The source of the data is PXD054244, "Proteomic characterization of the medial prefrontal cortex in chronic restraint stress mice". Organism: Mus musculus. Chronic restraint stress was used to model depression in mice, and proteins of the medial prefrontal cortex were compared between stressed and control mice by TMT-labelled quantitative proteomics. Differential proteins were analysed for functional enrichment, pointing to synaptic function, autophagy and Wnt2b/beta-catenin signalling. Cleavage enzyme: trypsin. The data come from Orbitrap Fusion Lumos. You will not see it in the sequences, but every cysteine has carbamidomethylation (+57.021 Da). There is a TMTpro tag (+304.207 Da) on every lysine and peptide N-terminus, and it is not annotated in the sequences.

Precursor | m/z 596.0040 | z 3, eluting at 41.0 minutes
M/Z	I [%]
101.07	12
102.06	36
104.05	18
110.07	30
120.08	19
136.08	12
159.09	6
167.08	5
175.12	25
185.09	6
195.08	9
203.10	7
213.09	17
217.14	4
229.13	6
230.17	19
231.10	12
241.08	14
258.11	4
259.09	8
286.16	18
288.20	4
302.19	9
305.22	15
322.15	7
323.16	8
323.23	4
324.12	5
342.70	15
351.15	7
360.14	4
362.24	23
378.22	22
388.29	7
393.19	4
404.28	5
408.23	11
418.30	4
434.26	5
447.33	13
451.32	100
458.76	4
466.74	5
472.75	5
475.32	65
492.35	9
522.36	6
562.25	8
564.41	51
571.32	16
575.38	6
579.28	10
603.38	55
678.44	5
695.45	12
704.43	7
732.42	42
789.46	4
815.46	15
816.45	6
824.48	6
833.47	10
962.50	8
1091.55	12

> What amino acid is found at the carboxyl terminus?
K, lysine.

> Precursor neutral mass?
Mass (neutral) 1784.990 Da, computed as (m/z − 1.00728) × 3.

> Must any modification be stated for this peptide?
No, none.

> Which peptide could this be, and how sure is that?
GIQETEEMLK
Estimated confidence: 0.99
Not ruled out: none close

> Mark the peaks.
imm(Q) (101.07), imm(E) (102.06), imm(M) (104.05), internal ET-CO (203.10), internal ET-H2O (213.09), internal ET (231.10), internal EE-H2O (241.08), internal QE (258.11), internal EE (259.09), whole tag (305.22), internal ETE (360.14), b1 (362.24), a2 (447.33), y1 (451.32), b2 (475.32), y2 (564.41), a3 (575.38), b3 (603.38), y3 (695.45), a4 (704.43), b4 (732.42), b5-H2O (815.46), b5-NH3 (816.45), y4 (824.48), b5 (833.47), b7 (1091.55)